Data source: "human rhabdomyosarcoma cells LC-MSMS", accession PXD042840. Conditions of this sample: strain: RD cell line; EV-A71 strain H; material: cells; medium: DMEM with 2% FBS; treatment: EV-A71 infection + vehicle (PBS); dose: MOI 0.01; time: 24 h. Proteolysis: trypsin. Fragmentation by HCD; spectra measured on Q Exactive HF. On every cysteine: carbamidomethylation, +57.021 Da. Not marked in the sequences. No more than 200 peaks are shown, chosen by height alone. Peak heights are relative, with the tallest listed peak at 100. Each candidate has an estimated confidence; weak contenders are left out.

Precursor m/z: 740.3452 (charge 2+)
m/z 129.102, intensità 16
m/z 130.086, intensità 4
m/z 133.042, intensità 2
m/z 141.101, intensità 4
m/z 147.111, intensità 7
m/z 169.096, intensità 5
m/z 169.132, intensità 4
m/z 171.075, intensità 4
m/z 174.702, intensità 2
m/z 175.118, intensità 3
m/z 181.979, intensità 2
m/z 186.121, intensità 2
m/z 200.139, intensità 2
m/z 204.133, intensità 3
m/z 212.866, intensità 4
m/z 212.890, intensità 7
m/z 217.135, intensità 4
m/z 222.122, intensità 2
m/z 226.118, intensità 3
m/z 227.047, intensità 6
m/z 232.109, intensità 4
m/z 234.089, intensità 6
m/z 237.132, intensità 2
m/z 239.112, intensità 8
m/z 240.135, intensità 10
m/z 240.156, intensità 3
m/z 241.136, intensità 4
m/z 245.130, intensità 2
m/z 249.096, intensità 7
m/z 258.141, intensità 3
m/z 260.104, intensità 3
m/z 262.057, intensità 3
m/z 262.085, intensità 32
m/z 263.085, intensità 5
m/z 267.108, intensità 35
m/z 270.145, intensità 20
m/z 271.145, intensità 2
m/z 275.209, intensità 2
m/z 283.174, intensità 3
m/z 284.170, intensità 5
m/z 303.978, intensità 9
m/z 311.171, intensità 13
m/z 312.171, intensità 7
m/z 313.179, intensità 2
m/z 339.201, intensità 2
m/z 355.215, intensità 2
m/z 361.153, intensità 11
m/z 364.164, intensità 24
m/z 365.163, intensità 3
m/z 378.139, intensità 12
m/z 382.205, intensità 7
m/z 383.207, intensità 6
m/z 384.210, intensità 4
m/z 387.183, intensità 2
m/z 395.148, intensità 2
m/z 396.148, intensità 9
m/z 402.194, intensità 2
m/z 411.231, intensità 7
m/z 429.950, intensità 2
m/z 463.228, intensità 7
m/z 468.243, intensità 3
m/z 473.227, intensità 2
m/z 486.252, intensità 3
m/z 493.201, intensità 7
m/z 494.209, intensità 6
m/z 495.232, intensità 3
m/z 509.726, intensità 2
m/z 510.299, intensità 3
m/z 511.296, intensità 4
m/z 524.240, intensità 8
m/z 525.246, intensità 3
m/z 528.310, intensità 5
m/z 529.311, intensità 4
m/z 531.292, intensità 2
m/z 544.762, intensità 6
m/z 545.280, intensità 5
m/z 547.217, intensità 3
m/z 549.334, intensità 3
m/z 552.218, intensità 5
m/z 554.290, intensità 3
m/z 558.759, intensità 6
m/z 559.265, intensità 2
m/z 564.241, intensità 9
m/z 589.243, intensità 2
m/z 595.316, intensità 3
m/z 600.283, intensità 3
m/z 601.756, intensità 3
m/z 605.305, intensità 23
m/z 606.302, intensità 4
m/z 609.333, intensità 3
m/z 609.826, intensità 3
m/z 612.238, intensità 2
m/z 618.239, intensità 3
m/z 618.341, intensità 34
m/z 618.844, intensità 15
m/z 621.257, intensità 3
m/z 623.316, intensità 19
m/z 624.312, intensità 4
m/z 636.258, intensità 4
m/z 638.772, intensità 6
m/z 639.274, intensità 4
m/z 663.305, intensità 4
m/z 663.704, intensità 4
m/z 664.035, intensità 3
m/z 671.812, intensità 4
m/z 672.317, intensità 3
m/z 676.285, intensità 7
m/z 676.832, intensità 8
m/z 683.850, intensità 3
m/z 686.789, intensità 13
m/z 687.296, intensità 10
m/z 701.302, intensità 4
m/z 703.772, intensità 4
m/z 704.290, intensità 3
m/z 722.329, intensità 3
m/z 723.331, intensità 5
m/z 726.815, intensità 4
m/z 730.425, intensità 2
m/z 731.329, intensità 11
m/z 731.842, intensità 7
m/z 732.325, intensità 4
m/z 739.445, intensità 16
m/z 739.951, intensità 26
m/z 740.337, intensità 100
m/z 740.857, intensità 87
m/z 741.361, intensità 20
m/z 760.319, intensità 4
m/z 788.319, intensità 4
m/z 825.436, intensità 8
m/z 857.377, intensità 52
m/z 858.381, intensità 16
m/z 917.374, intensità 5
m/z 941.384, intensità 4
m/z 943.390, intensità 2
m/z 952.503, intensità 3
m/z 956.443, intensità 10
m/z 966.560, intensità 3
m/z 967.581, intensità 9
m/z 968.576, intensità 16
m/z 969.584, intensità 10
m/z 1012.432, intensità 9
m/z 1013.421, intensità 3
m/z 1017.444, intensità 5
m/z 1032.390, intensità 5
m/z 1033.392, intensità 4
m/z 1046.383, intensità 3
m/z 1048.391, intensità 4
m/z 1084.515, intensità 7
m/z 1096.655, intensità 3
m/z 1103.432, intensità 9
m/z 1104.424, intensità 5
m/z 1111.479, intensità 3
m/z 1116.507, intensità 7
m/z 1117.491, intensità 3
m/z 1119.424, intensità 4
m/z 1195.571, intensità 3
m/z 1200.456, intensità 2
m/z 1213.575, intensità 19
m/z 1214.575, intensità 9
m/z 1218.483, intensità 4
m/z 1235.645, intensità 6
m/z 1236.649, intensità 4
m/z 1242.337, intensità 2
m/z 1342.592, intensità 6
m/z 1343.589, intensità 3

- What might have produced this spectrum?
  1. HEEKVPCHVCGK - near certain, 99%

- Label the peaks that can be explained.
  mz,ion
129.102,y1-H2O
130.086,y1-NH3
133.042,Imm-C(cam)
147.111,y1
186.121,y2-H2O
204.133,y2
239.112,a2
249.096,b2-H2O
267.108,b2
364.164,y3
365.163,y3 M+1
378.139,b3-H2O
387.183,EEK internal
395.148,PCH internal
396.148,b3
463.228,y4
486.252,EEKV internal
524.240,b4
525.246,b4 M+1
558.759,b9²⁺
559.265,b9²⁺ M+1
595.316,a5
600.283,y5
605.305,b5-H2O
623.316,b5
638.772,b10²⁺
639.274,b10²⁺ M+1
663.305,y11-NH3²⁺
671.812,y11²⁺
672.317,y11²⁺ M+1
731.329,p-H2O²⁺
731.842,p-NH3²⁺
740.337,p²⁺
760.319,y6
857.377,y7
858.381,y7 M+1
956.443,y8
1017.444,b8
1084.515,y9
1116.507,b9
1195.571,y10-H2O
1213.575,y10
1214.575,y10 M+1
1342.592,y11
1343.589,y11 M+1

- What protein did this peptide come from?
  Myc-associated zinc finger protein (MAZ, P56270), residues 388 to 399.

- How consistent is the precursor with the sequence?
  0.0 ppm, based on a calculated m/z of 740.3452.

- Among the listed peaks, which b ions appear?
  b2, b3, b4, b5, b8, b9 and b10.